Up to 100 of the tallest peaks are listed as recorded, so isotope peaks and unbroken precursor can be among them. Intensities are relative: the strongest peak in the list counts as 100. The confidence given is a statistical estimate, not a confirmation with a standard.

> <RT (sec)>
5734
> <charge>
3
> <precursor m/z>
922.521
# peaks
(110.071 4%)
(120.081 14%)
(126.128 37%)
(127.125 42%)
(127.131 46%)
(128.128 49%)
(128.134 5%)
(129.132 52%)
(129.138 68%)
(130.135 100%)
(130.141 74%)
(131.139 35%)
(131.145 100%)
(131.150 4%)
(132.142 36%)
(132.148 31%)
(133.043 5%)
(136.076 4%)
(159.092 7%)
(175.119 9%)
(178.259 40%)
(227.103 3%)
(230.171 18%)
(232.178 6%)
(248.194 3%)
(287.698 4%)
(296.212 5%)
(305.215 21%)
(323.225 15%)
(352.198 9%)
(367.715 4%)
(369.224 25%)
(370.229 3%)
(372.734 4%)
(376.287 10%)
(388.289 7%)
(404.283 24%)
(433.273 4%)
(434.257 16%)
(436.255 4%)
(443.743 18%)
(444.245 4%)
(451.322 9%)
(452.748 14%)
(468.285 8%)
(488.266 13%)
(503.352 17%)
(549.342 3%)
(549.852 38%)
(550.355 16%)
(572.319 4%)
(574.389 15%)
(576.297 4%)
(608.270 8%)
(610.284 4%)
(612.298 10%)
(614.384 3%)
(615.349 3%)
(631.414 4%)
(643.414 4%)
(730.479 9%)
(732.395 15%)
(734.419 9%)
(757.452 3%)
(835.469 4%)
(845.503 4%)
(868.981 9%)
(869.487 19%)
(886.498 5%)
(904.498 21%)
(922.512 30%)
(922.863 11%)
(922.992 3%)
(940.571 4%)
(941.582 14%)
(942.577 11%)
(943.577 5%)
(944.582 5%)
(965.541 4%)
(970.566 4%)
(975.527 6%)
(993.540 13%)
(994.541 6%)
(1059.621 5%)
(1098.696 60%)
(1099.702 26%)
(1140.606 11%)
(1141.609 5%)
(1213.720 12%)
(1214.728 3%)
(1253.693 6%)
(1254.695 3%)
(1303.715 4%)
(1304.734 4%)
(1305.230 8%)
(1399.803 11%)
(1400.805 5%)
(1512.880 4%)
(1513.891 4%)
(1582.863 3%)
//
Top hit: [+304.2071]-VVAC[+57.0215]TSAFLLWDPTK[+304.2071]VPPR, probability 90%
Modified residues: a TMTpro tag on the N-terminus, carbamidomethylation on C4 and a TMTpro tag on K15 | Chemical formula: C116[13C]14H207N27[15N]4O32S | Monoisotopic mass: 2764.5595 Da | Explained intensity: 72% | Backbone bonds with an ion: 13 of 18 | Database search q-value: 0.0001 | Observed mass: 2764.541 Da
Fragment matches:
imm. F 120.081
tag reporter 126.128
tag reporter 127.125
tag reporter 127.131
tag reporter 128.128
tag reporter 128.134
tag reporter 129.132
tag reporter 129.138
tag reporter 130.135
tag reporter 130.141
tag reporter 131.139
tag reporter 131.145
tag reporter 131.150
tag reporter 132.142
tag reporter 132.148
imm. C(cam) 133.043
imm. W 159.092
y1 175.119
whole tag 305.215
y3-NH3 352.198
y3 369.224
y3 iso1 370.229
a1 376.287
b1 404.283
b2 503.352
y7(2+) 549.852
y7(2+) iso1 550.355
b3 574.389
internal PTK[+304.2071] 631.414
internal PTK[+304.2071]V 730.479
b4 734.419
b5 835.469
a7 965.541
b7-H2O 975.527
b7 993.540
b7 iso1 994.541
y7 1098.696
y7 iso1 1099.702
b8 1140.606
b8 iso1 1141.609
y8 1213.720
y8 iso1 1214.728
b9 1253.693
b9 iso1 1254.695
y9 1399.803
y9 iso1 1400.805
y10 1512.880
y10 iso1 1513.891

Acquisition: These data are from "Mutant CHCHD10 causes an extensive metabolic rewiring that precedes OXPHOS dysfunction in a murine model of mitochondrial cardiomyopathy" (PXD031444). This one is from Mus musculus. Sample conditions: material: heart. Enzyme: trypsin. Acquisition details: instrument Orbitrap Fusion Lumos, fragmentation HCD.